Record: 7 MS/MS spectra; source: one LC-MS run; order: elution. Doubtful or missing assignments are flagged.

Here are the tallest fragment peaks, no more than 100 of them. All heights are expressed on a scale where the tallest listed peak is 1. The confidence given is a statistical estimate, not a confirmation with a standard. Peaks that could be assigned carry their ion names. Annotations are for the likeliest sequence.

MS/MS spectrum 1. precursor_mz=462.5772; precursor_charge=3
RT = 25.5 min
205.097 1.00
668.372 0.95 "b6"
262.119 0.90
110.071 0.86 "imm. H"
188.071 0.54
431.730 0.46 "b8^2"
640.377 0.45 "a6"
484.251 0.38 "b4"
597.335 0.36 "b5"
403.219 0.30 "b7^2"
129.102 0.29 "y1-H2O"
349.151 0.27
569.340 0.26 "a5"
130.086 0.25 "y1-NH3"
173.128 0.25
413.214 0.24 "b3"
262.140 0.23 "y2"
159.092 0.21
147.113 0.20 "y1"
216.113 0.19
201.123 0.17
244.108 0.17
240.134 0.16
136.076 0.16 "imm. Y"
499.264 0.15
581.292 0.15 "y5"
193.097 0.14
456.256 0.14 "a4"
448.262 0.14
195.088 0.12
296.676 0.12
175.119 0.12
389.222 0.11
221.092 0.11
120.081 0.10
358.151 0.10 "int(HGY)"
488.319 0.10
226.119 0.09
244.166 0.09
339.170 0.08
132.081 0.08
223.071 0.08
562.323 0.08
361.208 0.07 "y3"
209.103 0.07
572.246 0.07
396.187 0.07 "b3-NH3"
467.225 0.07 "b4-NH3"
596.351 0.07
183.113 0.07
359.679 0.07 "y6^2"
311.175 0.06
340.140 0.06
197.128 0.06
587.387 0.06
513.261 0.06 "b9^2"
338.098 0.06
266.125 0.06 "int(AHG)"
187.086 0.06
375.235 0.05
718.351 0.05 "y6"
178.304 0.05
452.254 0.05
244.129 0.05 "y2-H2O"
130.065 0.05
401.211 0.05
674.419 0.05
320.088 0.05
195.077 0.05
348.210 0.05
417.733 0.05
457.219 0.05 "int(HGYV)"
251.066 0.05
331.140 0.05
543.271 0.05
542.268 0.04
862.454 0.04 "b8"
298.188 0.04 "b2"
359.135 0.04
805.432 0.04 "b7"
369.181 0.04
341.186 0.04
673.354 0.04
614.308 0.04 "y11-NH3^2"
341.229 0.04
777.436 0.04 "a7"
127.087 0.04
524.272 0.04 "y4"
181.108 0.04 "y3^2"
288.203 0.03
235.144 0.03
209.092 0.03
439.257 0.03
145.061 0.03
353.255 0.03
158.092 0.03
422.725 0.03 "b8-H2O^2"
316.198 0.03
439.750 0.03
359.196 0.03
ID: (fo)-IRDAIAHGYVDK, high
Precursor mass error: -0.1 ppm; Bond coverage: 10 of 11

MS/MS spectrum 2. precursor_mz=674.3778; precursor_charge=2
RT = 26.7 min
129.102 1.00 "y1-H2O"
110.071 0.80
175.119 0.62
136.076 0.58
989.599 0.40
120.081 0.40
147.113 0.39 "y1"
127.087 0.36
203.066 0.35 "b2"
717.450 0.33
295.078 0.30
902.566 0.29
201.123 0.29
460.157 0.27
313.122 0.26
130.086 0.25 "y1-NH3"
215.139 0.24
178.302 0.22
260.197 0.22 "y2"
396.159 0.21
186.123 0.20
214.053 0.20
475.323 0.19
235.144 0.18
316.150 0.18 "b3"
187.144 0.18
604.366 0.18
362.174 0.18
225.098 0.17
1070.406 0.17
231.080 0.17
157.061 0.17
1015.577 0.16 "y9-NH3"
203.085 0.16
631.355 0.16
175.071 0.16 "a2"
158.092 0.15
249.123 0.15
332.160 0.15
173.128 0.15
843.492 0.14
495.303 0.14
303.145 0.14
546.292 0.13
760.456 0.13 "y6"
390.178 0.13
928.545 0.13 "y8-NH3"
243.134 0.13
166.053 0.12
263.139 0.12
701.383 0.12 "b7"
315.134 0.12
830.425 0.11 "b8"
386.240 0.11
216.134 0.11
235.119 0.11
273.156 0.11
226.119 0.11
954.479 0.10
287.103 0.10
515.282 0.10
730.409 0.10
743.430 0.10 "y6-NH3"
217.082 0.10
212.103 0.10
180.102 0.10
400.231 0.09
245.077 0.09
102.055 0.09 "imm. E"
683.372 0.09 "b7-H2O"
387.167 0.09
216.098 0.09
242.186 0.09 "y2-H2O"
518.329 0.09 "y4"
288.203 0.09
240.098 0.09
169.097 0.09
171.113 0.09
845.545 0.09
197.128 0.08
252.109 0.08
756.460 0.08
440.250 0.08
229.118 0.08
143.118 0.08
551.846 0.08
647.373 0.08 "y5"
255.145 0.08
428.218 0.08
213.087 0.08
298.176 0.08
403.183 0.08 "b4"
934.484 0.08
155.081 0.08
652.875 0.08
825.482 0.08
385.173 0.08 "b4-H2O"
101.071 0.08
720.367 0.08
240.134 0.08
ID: SDLSGKLESK(carb)LK, moderate or (carb)-SDLSGKLESKLK, very low

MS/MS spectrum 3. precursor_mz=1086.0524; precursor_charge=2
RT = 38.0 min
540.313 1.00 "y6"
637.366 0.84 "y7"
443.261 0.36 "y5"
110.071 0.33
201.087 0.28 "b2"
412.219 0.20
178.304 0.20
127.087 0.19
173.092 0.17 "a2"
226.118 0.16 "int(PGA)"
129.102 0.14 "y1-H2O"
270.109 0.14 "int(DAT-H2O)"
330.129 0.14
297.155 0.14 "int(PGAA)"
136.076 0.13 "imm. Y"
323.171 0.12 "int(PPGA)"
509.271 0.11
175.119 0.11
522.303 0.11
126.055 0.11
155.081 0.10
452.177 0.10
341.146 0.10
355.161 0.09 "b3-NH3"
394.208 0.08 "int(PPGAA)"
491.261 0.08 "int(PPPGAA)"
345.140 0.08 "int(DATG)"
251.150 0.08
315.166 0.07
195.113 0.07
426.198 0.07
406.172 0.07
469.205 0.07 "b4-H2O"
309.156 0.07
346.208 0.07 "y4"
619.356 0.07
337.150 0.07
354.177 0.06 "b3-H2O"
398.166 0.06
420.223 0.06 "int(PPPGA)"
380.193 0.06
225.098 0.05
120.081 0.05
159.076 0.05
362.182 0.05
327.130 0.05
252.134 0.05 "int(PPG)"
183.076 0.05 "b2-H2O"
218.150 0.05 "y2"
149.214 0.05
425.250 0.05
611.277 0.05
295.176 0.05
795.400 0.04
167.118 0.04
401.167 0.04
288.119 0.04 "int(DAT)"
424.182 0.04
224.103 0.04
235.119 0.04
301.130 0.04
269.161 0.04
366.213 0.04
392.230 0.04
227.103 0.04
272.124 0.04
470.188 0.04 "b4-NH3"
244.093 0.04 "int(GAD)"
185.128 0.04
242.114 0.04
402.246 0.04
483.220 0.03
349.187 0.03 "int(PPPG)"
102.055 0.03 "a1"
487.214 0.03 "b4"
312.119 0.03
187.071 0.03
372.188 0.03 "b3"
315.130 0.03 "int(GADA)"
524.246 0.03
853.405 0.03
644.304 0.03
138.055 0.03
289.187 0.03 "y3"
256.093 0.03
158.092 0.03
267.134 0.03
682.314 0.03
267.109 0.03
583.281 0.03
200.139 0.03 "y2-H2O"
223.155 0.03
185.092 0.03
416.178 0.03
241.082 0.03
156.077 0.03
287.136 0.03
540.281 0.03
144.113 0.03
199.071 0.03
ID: EAK(carb)DATGADASVIYVPPPGAAK, low

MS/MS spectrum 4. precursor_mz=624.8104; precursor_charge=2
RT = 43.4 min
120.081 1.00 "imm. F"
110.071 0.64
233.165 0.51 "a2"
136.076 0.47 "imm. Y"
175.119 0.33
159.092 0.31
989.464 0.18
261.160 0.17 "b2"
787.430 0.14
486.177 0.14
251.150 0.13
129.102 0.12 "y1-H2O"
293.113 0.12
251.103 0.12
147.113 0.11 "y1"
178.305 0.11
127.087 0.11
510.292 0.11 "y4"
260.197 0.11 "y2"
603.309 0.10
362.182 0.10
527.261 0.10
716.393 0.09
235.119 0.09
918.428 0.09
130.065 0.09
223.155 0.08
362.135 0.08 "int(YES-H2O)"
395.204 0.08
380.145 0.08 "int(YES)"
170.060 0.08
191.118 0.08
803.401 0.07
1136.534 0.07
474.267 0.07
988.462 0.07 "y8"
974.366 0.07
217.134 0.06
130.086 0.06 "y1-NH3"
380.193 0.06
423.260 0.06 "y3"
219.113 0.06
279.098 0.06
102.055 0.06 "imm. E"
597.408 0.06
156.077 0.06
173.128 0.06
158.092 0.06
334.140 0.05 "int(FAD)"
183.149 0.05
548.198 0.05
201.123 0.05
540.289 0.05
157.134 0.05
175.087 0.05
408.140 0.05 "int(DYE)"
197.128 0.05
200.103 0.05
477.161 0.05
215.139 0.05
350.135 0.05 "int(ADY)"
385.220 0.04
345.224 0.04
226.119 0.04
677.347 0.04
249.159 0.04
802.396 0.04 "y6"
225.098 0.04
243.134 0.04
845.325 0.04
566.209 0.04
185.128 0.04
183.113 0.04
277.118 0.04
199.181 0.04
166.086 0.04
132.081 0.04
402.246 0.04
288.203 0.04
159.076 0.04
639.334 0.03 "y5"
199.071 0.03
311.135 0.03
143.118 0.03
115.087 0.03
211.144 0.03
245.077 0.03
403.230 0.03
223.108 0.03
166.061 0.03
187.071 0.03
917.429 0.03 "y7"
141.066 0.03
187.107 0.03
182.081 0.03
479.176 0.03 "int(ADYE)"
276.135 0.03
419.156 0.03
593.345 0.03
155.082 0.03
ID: LFADYESYIK, very high
Precursor mass error: -0.9 ppm; Bond coverage: 8 of 9

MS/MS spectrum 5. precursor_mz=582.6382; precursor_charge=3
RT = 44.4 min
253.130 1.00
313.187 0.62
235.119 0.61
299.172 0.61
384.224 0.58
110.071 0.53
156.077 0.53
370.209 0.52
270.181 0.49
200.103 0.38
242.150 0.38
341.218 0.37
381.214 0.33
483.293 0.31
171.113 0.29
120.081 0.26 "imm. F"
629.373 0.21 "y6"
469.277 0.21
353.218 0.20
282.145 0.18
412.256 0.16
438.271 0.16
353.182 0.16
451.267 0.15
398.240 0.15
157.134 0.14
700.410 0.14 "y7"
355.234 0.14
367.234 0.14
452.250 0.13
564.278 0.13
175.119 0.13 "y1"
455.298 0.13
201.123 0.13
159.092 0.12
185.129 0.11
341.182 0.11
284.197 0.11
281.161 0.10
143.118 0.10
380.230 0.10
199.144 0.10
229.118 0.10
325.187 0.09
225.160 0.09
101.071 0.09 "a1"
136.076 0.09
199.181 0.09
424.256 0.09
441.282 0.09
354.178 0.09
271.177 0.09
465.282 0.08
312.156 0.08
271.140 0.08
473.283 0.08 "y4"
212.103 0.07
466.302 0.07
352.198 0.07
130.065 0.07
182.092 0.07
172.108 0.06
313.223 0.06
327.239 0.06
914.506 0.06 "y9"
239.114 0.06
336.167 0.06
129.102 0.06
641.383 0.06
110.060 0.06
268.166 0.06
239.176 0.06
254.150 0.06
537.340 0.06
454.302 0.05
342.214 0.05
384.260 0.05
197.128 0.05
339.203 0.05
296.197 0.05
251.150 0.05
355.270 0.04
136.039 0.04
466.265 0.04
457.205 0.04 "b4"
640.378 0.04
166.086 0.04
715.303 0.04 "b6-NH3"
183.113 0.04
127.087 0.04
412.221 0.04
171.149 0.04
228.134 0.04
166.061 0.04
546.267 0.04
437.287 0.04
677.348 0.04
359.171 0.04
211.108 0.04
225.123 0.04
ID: QDNVQFVDVAGVAQVR via the M+1 peak, low

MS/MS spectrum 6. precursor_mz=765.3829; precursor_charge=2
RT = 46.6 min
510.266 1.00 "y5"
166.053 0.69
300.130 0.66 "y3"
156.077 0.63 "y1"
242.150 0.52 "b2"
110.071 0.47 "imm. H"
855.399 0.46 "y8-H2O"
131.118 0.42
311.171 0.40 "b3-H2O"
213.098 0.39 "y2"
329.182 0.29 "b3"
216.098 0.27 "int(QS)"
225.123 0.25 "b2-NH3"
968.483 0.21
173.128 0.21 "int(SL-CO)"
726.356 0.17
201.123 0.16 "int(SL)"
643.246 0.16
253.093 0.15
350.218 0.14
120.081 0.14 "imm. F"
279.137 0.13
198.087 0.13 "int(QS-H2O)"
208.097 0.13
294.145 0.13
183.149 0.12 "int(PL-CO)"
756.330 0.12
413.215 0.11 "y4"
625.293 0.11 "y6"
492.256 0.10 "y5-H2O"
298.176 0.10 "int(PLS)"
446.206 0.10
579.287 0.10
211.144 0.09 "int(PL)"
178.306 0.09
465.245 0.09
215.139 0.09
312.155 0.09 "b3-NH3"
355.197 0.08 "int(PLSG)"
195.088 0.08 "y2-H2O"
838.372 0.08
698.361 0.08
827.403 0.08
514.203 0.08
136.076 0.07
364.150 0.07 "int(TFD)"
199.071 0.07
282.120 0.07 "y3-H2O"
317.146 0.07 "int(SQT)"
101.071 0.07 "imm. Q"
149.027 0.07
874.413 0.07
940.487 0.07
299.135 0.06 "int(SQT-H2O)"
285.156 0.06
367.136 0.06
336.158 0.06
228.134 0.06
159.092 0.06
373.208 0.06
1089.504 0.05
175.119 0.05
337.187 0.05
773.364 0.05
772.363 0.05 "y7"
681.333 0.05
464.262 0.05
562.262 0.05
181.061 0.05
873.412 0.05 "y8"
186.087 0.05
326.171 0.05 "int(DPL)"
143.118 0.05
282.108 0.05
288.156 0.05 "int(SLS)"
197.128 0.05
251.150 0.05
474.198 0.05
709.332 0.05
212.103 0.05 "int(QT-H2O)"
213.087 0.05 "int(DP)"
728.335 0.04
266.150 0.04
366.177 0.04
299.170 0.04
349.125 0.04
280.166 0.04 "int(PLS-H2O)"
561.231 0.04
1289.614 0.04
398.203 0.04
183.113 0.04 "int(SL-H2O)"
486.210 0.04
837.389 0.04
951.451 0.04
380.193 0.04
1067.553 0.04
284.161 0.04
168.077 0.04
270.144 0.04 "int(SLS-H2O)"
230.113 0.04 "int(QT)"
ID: LQSLSQTFDPLSGH, very high
Precursor mass error: -0.6 ppm; Bond coverage: 10 of 13

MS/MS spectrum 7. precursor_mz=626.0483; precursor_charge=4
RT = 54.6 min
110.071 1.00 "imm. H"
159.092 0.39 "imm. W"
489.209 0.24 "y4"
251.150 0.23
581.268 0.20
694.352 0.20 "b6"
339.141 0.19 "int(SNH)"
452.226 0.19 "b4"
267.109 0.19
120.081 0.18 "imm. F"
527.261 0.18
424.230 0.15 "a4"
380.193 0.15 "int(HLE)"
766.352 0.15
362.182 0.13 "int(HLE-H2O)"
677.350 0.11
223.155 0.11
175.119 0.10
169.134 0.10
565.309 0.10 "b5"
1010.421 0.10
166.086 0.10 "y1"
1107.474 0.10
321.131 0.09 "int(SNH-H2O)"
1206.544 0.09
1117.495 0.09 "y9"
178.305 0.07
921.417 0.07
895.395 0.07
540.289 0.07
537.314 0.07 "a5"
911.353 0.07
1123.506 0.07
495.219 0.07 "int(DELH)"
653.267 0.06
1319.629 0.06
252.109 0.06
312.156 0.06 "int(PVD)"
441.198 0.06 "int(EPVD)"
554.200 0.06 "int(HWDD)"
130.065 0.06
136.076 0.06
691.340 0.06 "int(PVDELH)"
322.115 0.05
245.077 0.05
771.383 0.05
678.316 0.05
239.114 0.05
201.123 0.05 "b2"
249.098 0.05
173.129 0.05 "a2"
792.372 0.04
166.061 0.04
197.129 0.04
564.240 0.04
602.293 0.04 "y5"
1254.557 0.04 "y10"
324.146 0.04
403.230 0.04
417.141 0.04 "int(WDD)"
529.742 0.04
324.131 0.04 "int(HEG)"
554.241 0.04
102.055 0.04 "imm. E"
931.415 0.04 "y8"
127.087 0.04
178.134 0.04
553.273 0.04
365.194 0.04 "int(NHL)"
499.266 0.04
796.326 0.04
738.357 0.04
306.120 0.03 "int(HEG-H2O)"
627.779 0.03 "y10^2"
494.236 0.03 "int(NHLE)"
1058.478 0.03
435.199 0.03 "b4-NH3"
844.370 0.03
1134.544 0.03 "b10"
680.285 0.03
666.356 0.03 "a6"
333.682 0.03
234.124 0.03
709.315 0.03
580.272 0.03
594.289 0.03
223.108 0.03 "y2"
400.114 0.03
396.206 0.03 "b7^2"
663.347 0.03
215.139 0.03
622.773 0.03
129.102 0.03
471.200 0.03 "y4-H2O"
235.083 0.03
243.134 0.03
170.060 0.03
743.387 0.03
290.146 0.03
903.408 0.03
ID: LSNHLEPVDELHWDDVIHEGF, very high
Precursor mass error: -0.7 ppm; Bond coverage: 13 of 20

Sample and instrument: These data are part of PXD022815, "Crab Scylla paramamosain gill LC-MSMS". The specimen is from Scylla paramamosain. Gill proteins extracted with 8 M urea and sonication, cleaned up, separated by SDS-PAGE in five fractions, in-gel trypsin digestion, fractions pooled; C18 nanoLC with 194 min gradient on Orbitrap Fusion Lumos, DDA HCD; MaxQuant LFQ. Digestion of the proteins employed trypsin. Data were collected with HCD fragmentation on Orbitrap Fusion Lumos.